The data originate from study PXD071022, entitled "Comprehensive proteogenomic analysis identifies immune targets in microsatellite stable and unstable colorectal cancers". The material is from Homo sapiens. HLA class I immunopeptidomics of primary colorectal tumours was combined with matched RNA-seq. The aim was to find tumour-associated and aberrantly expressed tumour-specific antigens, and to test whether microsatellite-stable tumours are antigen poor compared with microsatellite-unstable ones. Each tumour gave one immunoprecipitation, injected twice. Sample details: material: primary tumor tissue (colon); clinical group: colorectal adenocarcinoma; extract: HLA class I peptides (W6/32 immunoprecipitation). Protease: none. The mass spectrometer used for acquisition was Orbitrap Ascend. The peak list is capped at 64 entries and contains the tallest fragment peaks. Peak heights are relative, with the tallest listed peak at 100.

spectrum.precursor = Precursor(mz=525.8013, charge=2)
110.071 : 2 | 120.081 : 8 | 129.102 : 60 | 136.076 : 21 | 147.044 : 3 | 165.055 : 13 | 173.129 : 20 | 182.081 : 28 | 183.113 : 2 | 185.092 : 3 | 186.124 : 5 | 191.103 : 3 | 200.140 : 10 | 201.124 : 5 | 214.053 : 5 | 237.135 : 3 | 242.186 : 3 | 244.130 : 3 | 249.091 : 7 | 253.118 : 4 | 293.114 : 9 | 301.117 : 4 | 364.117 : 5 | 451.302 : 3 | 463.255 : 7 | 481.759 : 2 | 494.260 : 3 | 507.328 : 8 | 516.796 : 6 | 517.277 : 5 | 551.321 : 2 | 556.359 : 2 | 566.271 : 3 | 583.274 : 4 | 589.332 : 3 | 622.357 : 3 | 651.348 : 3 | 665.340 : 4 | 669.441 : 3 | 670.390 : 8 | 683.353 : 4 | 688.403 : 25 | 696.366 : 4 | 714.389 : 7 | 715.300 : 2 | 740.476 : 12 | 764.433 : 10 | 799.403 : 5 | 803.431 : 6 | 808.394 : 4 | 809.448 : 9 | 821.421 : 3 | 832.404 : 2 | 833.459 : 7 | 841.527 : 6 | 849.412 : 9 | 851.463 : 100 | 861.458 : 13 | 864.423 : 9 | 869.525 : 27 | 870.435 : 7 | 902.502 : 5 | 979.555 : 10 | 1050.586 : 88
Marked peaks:
182.08 → y1
651.35 → y5
764.43 → y6
851.46 → y7
979.56 → y8
200.14 → b2
556.36 → b5
669.44 → b6
740.48 → b7
869.53 → b8
293.11 → y2-H2O
833.46 → y7-H2O
183.11 → b2-NH3
841.53 → a8
516.80 → precursor-H2O 2+
136.08 → imm Y
Sequence: AKSLRIAEY
Certainty: 99%
Formula: C47H79N13O14
Matched intensity: 38%
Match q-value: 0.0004